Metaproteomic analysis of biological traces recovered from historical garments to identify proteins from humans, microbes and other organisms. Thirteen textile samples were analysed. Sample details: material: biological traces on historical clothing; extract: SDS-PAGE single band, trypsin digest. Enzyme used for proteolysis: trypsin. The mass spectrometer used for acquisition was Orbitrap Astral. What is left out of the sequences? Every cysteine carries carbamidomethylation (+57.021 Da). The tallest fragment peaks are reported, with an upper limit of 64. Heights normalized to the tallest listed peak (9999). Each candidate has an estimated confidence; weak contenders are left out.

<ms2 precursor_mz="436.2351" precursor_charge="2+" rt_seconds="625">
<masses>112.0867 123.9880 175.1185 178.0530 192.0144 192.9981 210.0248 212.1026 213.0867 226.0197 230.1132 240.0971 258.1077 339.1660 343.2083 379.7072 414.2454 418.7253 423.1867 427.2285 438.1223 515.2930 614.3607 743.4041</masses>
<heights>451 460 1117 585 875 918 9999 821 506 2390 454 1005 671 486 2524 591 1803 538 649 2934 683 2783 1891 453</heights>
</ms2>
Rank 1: QEVTAPAR, secure
Modifications: none; Theoretical neutral mass: 870.4559 Da; Intensity explained: 47%; Residues the ladder does not order: P6-A7
Fragment assignments: immonium R-NH3 (112.0867), y_1+ (175.1185), a_2+ (230.1132), b_2-H2O+ (240.0971), b_2+ (258.1077), b_3-H2O+ (339.1660), y_3+ (343.2083), y_4+ (414.2454), p-H2O++ (427.2285), y_5+ (515.2930), y_6+ (614.3607), y_7+ (743.4041)